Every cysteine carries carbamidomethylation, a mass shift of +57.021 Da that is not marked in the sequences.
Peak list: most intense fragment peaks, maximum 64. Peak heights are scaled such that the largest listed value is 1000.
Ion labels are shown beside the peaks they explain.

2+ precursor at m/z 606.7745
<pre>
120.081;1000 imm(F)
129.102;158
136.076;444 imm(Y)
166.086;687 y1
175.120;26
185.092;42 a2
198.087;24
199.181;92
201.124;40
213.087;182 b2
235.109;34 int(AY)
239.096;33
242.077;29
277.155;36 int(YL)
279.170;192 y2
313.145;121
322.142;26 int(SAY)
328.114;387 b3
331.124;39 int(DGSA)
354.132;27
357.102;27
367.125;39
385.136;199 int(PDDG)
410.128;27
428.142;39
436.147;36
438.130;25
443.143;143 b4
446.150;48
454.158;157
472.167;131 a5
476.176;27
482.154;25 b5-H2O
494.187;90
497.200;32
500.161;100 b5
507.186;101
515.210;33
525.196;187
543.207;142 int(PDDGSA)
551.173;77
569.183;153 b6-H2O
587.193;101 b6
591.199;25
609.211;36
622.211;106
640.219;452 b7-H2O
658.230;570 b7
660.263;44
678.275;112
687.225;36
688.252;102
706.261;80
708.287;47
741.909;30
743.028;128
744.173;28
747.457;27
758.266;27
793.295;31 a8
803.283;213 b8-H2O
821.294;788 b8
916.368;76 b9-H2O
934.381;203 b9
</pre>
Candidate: DPDDGSAYLIF (99%)
Chemical formula: C55H77N11O20
Precursor error: -0.2 ppm
Bonds covered: 9 of 10

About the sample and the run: The sample was prepared from Cercospora armoraciae. Sample details: material: hyphal exudate droplets; medium: potato dextrose agar; time: 20 days growth. The peptides come from proteins digested with trypsin. Source instrument: Orbitrap Fusion Lumos.